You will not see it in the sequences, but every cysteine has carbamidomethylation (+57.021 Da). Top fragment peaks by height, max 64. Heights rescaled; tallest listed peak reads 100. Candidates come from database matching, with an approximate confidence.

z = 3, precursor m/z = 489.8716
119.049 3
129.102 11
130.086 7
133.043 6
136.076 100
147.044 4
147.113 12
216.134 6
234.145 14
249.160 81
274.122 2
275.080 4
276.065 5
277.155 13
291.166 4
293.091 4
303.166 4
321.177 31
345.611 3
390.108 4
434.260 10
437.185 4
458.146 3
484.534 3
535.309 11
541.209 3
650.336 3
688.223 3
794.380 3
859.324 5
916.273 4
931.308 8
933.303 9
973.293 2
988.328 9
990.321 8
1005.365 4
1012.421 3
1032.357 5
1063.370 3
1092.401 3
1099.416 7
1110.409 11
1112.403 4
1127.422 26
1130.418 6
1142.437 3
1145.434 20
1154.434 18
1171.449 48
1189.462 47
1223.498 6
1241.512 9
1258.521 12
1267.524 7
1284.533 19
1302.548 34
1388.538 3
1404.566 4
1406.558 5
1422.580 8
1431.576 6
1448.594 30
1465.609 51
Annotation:
147.113 y1 +K
234.145 y2 +S
321.177 y3 +S
434.260 y4 +I
535.309 y5 +T
650.336 y6 +D
277.155 b2 +YI
437.185 b3 +C
933.303 b7
129.102 y1-H2O
130.086 y1-NH3
216.134 y2-H2O
303.166 y3-H2O
916.273 b7-NH3
249.160 a2
133.043 immonium C(cam)
136.076 immonium Y
What it could be:
1. YICDNQDTISSK + an aluminium ion in place of three protons (+23.958 Da) (site open) - probable
Taxon: Bos taurus; Observed mass: 1466.593 Da

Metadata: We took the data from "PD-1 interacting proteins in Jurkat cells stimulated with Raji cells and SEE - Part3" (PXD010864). The analysed material came from Homo sapiens. The sample was digested using trypsin. The spectra were recorded on Orbitrap Fusion Lumos. Processing: isotope clusters collapsed and converted to charge 1; other peaks left as measured.